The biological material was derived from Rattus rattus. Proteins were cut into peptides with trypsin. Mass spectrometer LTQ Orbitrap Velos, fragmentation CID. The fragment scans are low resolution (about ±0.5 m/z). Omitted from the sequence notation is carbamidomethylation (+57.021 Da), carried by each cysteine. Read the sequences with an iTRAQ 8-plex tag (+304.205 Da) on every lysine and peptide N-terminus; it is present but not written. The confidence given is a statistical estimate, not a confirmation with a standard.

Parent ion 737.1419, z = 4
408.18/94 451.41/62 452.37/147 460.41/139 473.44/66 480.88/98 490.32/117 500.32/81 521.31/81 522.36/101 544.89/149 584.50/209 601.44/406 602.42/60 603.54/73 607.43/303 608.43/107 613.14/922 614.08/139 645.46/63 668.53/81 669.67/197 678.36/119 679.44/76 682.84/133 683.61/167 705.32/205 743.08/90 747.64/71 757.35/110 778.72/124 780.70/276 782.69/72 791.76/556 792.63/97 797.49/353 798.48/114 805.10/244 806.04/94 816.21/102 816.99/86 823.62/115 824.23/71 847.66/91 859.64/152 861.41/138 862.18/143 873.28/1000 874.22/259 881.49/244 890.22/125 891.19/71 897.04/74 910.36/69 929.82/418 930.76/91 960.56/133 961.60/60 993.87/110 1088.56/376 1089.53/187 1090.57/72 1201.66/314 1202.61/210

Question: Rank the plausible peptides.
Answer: FTDEYQLYEDIGKGAFSVVR
Match confidence: very strong

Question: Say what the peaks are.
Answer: 873.28 y13(2+); 613.14 y9(2+); 791.76 y12(2+); 929.82 y14(2+); 601.44 b7(2+); 1088.56 b6; 797.49 b4; 1201.66 b7; 607.43 y5; 805.10 b10(2+); 1202.61 b7 13C; 584.50 y8(2+); 669.67 y10(2+); 1089.53 b6 13C; 452.37 b1; 460.41 y4; 861.41 b11(2+); 960.56 b5; 890.22 b12(2+); 678.36 y6; 798.48 b4 13C; 993.87 y15(2+); 608.43 y5 13C; 668.53 b3; 782.69 y12-H2O(2+); 961.60 b5 13C

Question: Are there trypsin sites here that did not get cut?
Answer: The number of missed sites is 1: after K13.

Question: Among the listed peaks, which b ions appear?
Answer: b1, b3, b4, b5, b6, b7, b10, b11 and b12.